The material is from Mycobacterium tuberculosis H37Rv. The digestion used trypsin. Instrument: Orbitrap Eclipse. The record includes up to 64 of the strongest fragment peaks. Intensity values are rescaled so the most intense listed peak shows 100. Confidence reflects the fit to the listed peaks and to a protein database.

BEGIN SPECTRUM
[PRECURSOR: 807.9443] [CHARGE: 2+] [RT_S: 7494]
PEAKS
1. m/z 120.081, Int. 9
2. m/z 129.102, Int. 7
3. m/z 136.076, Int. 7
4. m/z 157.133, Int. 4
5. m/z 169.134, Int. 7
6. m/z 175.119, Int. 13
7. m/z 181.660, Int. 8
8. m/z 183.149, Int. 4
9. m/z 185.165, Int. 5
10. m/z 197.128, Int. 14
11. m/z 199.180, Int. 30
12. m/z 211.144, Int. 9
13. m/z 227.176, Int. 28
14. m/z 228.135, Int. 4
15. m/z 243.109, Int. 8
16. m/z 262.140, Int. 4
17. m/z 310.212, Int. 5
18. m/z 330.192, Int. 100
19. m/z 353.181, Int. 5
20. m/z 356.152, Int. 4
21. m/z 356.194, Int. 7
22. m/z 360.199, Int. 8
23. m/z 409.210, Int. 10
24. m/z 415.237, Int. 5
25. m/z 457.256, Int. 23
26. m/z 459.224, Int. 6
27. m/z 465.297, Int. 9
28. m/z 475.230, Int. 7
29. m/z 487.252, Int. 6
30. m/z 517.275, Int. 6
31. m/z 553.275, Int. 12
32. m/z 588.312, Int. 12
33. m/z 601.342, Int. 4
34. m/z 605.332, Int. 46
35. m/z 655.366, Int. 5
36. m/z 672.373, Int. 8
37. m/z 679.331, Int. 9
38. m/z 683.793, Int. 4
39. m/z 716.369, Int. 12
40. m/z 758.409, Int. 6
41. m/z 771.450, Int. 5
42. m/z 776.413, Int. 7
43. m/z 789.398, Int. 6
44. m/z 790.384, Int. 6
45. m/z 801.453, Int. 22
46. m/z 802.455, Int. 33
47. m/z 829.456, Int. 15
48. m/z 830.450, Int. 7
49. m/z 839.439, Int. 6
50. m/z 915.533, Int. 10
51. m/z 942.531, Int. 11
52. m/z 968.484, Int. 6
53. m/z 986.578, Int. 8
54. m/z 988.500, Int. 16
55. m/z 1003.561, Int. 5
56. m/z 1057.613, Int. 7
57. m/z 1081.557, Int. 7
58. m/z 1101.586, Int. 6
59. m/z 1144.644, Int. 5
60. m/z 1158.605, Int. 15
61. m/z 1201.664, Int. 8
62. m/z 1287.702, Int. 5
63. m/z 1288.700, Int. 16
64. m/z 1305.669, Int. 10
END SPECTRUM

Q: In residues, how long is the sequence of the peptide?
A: A total of 17 residues.

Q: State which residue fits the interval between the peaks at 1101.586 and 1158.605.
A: Measured gap 57.019 versus residue mass 57.021: a match to glycine (G).

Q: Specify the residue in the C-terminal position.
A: Arginine, R.

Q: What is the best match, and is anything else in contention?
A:
* VPLFGLGC(cam)VAGAAGVAR (99%)

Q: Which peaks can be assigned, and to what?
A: 175.12 = y1 +R, 601.34 = y7, 672.37 = y8 +A, 771.45 = y9 +V, 988.50 = y11 +GC(cam), 1101.59 = y12 +L, 1158.61 = y13 +G, 1305.67 = y14 +F, 758.41 = y16^2+ +PL, 197.13 = b2 +VP, 310.21 = b3 +L, 169.13 = a2, 120.08 = Imm-F
Likely also present: LLVSGSAALPVPVFDK (2+, m/z 806.97): 227.18 = b2, 262.14 = y2, 409.21 = y3, 605.33 = y5, 801.45 = y7, 1287.70 = y13